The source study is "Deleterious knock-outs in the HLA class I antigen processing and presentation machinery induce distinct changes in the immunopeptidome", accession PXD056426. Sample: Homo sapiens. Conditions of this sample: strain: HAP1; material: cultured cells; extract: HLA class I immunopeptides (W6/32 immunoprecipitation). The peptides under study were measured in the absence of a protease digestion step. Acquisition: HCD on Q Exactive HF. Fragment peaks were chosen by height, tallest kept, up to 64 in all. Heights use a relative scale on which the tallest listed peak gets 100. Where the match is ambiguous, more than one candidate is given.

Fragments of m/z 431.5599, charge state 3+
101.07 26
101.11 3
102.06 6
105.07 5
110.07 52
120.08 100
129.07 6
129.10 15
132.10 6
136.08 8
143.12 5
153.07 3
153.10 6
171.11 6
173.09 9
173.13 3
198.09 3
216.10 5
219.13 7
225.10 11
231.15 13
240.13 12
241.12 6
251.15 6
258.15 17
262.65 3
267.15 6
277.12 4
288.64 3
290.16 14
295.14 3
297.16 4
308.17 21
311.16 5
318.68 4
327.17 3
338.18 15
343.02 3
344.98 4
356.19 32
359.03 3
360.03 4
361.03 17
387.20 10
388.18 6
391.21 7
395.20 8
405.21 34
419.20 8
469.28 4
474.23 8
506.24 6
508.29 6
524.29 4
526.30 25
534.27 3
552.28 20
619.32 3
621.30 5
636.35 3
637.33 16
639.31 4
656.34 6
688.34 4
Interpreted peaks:
ion	m/z
y1 +L	132.10
y2 +S	219.13
y3 +H	356.19
y4 +I	469.28
y5 +G	526.30
b2 +KE	258.15
b3 +F	405.21
b4 +F	552.28
b5 +S	639.31
y3-H2O	338.18
y5-H2O	508.29
y6-H2O	636.35
y6-NH3	637.33
y6-H2O²⁺	318.68
b2-H2O	240.13
b2-NH3	241.12
b3-H2O	387.20
b3-NH3	388.18
b4-H2O	534.27
b5-H2O	621.30
b5-H2O²⁺	311.16
a1	101.11
a4	524.29
internal-GI-CO	143.12
internal-GI	171.11
internal-SQ-H2O	198.09
internal-SQ	216.10
internal-HS	225.10
internal-IH	251.15
internal-FF-CO	267.15
internal-EF	277.12
internal-FF	295.14
internal-GIH	308.17
internal-GIHS	395.20
imm(Q)	101.07
imm(E)	102.06
imm(H)	110.07
imm(F)	120.08
Top hit: KEFFSQGIHSL - high, 99%
Modifications: none; Chemical formula: C60H89N15O17; Error: +1.4 ppm; Explained intensity: 75%; Cleavages seen: 9 of 10; Measured neutral mass: 1291.658 Da